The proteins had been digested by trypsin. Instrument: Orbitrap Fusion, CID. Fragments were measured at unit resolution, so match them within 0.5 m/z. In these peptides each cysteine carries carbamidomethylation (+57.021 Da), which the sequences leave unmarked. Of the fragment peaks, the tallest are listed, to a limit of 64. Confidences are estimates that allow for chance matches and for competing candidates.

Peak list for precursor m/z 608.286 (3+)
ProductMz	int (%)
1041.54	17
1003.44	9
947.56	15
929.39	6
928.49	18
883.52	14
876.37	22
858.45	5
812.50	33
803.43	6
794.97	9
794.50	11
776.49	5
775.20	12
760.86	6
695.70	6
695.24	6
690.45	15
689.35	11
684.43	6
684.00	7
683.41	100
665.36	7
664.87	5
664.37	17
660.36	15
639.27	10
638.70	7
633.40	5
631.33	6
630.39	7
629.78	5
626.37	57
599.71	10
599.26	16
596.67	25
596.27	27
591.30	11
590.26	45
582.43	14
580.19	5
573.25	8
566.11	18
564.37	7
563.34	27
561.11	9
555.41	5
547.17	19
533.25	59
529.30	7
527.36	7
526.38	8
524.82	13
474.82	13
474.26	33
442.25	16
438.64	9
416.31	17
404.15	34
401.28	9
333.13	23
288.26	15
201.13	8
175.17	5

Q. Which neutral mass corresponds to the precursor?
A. 1821.836 Da, which is the difference m/z − 1.00728 multiplied by 3.

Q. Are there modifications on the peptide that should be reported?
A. No reportable modification.

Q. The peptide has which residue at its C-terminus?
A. Arginine, written R.

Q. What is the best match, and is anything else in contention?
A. GCSGGQIDTPWTFIQR
Match probability: 0.99

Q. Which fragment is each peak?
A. y7^2 = 474.26 | y4 = 563.34 | b9 = 876.37 | b6 = 547.17 | y3 = 416.31 | y5 = 664.37 | b7 = 660.36 | y7 = 947.56 | y9^2 = 582.43 | y15^2 = 883.52 | y8^2 = 524.82 | b8 = 775.20 | y14-H2O^2 = 794.50 | y10^2 = 639.27 | b9^2 = 438.64 | y4 iso1 = 564.37 | y14^2 = 803.43 | b14^2 = 760.86 | b11^2 = 580.19 | y1 = 175.17 | b9-H2O = 858.45